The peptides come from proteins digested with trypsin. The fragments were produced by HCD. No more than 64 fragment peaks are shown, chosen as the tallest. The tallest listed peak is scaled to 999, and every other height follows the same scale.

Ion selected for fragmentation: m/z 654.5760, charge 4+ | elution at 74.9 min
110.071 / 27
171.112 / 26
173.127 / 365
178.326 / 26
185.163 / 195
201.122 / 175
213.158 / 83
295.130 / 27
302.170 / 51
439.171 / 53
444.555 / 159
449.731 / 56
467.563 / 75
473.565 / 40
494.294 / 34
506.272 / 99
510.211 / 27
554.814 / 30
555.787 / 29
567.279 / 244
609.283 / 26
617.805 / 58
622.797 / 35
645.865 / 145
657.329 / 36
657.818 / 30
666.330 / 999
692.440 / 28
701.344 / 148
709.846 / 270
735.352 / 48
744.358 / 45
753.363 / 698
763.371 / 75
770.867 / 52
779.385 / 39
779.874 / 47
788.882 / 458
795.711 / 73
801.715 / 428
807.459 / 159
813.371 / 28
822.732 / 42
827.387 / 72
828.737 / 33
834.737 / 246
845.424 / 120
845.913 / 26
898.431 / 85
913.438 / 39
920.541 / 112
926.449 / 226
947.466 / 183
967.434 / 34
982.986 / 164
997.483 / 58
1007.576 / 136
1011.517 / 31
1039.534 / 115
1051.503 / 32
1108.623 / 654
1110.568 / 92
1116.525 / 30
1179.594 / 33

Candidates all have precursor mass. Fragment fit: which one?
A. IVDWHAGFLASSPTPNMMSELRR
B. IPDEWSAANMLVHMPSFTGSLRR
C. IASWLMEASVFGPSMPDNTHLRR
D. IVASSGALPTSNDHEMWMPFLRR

Answer: A

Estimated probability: 99%
Peak assignments: 666.330 y11++; 753.363 y13++; 788.882 y14++; 801.715 y21+++; 709.846 y12++; 834.737 y22+++; 567.279 y9++; 926.449 b8+; 185.163 a2+; 947.466 y17++; 982.986 y18++; 444.555 y11+++; 701.344 y19+++; 845.424 y15++; 1039.534 b9+; 1110.568 b10+; 213.158 b2+; 763.371 y20+++; 617.805 y10++; 439.171 int(DWH); 779.874 y14-H2O++; 744.358 y13-H2O++; 473.565 y12+++; 779.385 b7+; 657.329 y11-H2O++; 1179.594 b11-H2O+; 657.818 y11-NH3++; 1116.525 y9-NH3+; 555.787 b10++; 110.071 imm H; 510.211 int(DWHA)